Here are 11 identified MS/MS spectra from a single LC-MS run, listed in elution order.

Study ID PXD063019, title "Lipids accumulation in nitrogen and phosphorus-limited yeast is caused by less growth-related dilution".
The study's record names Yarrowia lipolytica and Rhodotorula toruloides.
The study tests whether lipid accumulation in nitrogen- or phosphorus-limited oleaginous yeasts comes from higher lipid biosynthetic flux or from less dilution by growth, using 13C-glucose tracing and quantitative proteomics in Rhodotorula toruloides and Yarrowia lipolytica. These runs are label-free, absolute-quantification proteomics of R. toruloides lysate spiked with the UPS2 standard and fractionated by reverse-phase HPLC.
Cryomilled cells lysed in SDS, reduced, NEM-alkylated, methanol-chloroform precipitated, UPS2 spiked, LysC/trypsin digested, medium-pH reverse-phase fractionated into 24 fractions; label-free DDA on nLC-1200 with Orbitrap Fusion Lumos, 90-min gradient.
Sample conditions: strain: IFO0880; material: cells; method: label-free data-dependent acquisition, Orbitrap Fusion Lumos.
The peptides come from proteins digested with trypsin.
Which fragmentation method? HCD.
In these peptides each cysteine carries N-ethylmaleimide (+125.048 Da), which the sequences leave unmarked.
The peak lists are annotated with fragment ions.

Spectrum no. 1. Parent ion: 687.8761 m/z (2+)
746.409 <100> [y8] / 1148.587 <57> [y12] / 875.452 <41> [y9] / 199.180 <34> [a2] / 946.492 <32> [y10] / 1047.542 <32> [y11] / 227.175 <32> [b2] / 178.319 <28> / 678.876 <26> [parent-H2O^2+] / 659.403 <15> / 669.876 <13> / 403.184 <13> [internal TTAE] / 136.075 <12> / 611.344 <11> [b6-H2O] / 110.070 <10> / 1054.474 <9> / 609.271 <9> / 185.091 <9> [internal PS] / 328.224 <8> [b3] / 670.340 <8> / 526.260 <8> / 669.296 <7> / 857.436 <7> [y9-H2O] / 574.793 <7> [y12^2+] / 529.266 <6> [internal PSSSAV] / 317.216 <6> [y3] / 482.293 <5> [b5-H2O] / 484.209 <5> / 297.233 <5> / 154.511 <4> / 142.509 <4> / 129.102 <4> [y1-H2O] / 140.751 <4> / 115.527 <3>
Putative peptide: ILTTAEPSSSAVAK
P(correct): 0.90

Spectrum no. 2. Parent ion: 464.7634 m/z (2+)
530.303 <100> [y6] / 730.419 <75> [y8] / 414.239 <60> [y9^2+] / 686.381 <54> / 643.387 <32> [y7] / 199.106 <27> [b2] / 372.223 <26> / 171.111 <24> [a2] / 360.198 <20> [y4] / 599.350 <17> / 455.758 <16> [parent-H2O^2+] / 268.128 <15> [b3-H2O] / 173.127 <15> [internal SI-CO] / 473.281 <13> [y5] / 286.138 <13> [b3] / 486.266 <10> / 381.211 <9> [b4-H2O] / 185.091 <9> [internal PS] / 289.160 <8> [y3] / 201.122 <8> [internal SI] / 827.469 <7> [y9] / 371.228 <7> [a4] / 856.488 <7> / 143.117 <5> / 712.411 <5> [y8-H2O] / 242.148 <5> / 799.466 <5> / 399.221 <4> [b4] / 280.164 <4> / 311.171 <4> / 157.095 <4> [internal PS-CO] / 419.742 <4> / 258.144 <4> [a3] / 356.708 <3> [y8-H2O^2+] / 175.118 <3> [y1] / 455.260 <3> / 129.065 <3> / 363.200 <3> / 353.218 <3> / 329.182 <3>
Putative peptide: TPSIGLAGGR
P(correct): 0.99
Further peaks fit a co-eluting peptide: AGLSLNPGAK/2 at m/z 464.27, with 129.065 = b2, 242.148 = b3, 329.182 = b4, 372.223 = y4, 486.266 = y5, 599.350 = y6, 686.381 = y7, 799.466 = y8, 856.488 = y9

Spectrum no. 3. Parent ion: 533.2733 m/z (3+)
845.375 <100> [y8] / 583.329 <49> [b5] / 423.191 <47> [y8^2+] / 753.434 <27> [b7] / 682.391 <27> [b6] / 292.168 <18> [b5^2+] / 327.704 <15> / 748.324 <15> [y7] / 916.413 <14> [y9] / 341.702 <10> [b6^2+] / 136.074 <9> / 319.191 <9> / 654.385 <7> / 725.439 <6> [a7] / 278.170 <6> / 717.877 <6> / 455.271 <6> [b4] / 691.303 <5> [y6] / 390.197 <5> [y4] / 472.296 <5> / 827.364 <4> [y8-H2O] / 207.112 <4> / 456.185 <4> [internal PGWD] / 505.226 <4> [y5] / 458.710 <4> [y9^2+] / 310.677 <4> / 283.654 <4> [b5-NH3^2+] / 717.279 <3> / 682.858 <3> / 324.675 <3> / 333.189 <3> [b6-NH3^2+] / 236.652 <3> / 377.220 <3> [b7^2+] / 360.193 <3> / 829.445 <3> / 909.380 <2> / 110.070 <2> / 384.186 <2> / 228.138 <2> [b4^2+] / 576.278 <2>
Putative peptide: ARLNQVAPGWDEGGK
P(correct): 0.99

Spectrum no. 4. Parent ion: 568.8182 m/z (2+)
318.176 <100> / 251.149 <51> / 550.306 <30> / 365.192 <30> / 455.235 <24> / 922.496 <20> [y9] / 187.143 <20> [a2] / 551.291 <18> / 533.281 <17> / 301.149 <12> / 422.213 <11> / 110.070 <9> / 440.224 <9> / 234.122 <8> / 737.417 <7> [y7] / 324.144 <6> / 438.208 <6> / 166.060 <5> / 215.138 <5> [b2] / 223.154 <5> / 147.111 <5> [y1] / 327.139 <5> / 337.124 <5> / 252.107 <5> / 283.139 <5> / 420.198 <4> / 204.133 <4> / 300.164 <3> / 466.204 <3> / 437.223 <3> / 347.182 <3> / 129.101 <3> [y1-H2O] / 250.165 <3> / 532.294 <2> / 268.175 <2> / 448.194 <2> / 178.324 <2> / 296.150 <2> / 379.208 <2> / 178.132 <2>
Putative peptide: TLGQGTYAVVK
P(correct): 0.90

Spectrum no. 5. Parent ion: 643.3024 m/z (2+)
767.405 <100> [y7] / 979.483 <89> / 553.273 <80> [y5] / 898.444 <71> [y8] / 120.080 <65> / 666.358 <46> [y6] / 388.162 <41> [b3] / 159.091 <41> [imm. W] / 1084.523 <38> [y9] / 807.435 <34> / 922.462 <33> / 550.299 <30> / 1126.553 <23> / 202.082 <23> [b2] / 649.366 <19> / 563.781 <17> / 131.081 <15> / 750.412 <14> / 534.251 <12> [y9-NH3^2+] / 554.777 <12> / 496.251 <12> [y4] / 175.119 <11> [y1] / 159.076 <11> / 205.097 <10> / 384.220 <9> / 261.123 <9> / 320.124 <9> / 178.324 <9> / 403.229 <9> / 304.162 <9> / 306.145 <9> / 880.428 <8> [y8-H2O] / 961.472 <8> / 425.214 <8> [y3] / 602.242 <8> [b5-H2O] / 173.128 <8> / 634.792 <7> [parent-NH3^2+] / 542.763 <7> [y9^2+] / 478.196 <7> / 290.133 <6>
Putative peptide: SNWMTIGAYSR
P(correct): 0.99
Further peaks fit a co-eluting peptide: SAFGDGTVFVER/2 at m/z 642.81, with 159.076 = b2, 304.162 = y2, 306.145 = b3, 403.229 = y3, 478.196 = b5, 550.299 = y4, 649.366 = y5, 750.412 = y6, 807.435 = y7, 922.462 = y8, 979.483 = y9, 1126.553 = y10

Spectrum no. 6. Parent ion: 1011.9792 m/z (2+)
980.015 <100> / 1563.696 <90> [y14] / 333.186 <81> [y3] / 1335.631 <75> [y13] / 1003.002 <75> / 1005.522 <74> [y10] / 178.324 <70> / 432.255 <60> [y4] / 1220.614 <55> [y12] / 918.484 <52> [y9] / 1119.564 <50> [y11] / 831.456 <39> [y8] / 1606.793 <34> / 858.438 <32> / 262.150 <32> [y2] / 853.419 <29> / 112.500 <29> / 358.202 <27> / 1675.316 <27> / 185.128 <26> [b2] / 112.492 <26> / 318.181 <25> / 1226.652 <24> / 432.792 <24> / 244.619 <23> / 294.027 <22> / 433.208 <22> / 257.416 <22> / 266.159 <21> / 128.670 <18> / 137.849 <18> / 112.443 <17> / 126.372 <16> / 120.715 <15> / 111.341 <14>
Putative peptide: LAAGFCDTNSSTNALVASR
P(correct): 0.99

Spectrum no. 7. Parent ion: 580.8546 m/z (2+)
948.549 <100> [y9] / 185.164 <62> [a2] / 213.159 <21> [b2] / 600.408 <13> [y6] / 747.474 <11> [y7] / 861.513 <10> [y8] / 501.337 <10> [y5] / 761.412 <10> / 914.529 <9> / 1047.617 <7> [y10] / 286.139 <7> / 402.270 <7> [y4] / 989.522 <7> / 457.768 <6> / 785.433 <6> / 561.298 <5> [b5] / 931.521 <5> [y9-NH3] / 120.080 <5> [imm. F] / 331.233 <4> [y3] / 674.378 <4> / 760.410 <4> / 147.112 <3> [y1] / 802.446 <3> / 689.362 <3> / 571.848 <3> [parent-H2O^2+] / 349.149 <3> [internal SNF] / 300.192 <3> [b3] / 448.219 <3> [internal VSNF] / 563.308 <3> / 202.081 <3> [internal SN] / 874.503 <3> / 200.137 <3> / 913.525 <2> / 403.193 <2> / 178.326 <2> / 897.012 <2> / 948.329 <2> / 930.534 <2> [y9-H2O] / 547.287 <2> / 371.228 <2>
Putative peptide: LVSNFVVAALK
P(correct): 0.99

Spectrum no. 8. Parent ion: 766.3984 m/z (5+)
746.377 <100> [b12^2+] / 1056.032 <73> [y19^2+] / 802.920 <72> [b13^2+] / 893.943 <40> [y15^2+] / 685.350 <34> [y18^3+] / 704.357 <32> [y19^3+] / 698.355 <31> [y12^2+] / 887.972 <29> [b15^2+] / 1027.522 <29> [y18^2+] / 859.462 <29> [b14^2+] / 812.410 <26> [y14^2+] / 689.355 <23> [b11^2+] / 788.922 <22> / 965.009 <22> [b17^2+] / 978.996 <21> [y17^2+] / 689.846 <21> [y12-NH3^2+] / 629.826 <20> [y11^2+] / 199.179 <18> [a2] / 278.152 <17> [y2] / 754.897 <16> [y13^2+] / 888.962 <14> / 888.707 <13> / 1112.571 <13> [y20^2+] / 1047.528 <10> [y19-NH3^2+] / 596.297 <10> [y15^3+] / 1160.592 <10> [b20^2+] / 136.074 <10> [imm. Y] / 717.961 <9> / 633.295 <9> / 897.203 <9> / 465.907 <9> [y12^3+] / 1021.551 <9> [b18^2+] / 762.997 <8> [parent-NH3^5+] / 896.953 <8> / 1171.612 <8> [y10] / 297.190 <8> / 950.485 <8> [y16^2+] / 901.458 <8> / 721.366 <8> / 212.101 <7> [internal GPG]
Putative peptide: LLQAFHRYGYQNLIGPGLYDIHSPRVPSVEEMK
P(correct): 0.90

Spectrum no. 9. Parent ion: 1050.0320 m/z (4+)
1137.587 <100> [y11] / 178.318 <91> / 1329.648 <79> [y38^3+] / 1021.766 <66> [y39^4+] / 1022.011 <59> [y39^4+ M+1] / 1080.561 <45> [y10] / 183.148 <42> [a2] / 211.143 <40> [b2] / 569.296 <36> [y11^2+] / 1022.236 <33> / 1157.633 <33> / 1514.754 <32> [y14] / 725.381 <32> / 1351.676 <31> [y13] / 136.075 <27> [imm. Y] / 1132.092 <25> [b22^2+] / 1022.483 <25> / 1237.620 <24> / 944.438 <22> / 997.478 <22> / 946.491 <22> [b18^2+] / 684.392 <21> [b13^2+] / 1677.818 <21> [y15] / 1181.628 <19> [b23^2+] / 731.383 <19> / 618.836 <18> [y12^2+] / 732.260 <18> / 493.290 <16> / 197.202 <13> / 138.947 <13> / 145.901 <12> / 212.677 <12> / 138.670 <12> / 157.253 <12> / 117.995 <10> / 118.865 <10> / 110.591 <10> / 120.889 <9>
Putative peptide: LPPGSSTVYRPLVPSPENVNSAVSAYYDVGPASDHELLAK
P(correct): 0.90

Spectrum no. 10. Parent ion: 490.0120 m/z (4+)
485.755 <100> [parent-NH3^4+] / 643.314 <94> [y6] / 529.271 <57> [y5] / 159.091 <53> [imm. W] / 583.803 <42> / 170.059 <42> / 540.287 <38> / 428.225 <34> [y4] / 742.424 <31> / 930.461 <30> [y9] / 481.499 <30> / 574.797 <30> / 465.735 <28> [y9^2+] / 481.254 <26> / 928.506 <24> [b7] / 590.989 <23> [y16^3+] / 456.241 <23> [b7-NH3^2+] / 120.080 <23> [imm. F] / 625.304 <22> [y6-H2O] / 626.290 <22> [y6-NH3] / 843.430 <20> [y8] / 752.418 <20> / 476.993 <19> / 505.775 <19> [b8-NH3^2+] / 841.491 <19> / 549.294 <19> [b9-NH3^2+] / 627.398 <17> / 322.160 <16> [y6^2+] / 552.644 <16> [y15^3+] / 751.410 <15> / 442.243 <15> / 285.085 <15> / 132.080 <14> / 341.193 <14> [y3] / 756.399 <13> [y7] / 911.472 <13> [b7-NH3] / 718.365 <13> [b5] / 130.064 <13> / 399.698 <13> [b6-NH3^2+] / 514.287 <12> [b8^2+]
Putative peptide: WDFRLPLVSSINTSGHK
P(correct): 0.99

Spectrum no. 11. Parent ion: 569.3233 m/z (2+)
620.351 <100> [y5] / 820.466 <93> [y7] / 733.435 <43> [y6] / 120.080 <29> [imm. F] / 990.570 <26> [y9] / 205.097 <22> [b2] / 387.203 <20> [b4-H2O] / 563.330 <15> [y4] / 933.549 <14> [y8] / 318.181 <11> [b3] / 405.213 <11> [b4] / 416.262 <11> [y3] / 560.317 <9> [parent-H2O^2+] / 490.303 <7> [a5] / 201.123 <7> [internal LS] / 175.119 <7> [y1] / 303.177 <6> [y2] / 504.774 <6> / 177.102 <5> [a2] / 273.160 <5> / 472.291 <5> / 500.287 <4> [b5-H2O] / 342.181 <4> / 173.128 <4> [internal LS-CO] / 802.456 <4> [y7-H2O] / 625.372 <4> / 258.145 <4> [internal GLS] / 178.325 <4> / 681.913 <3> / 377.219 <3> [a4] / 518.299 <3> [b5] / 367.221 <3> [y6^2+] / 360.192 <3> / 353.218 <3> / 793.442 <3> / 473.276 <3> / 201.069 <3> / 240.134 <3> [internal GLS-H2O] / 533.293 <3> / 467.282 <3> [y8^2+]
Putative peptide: FGLSLGFIQR
P(correct): 0.99